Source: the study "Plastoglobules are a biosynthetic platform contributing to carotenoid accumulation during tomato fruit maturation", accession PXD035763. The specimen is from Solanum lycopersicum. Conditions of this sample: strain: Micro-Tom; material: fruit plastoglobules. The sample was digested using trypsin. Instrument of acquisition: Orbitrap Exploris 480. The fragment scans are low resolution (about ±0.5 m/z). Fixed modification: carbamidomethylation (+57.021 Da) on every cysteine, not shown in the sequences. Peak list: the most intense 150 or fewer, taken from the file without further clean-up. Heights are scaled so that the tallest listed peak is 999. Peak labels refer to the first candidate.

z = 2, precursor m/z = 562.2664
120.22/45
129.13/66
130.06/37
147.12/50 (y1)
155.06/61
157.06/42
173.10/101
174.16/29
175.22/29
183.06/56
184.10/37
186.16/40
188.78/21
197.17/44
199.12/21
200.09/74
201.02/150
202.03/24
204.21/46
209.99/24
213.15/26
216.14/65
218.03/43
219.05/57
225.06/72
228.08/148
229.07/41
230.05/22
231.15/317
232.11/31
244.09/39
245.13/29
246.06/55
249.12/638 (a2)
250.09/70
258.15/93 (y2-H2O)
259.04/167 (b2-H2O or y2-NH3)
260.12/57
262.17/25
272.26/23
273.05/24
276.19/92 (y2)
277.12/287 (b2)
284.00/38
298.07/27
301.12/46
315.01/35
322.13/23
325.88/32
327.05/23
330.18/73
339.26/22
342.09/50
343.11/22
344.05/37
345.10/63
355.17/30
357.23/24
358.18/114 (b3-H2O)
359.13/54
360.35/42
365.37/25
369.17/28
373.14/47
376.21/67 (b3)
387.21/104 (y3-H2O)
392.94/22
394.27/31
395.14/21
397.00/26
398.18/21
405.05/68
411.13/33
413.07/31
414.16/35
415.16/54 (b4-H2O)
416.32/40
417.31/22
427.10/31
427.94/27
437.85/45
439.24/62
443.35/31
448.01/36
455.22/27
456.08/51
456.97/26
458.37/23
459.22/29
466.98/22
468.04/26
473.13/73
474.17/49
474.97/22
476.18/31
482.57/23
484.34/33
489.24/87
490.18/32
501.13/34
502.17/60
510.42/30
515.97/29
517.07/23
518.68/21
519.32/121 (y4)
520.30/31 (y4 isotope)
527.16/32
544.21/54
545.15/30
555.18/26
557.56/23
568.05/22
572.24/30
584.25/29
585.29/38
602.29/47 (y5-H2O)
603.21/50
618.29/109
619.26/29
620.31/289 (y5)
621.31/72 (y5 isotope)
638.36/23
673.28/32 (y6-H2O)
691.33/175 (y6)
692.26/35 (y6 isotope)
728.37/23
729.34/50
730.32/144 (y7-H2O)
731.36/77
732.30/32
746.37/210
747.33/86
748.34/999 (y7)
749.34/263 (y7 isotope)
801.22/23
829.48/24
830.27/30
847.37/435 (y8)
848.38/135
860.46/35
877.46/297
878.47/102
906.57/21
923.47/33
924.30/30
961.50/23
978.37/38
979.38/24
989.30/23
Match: EFVGATNEEK
Est. probability: 0.99
Molecular formula: C48H74N12O19; Monoisotopic mass: 1122.5193 Da; Precursor mass error: -1.0 ppm; Explained intensity: 42%; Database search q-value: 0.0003; Protein: protein disulfide-isomerase (LOC101244123, A0A3Q7ENV3); Organism: Solanum lycopersicum; Neutral mass: 1122.518 Da